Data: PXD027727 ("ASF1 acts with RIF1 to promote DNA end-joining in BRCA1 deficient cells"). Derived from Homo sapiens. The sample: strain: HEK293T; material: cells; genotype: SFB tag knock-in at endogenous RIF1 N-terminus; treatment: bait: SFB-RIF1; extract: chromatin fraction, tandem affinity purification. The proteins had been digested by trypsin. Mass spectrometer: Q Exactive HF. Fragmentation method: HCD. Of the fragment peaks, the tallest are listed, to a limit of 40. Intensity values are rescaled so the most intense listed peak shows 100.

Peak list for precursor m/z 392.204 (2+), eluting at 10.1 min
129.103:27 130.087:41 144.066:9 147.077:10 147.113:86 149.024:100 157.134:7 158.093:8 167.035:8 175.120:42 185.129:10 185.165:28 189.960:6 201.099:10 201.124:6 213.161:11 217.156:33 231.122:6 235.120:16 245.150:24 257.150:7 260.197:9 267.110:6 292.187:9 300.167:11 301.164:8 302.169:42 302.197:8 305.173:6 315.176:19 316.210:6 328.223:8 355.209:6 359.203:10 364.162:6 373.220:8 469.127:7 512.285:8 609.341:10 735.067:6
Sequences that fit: {"SSPHEVK": 0.90}
PTMs: none
Chemical formula: C33H54N10O12
Theoretical neutral mass: 782.3923 Da
Matched intensity: 28%
Protein match: Sex comb on midleg-like protein 2 (SCML2, Q9UQR0)
Residues: 593-599
Measured neutral mass: 782.393 Da
Identified fragments: 147.113 (y1), 130.087 (y1-NH3), 129.103 (y1-H2O), 609.341 (y5), 147.077 (a2), 512.285 (y4), 364.162 (int PHE), 305.173 (y5²⁺)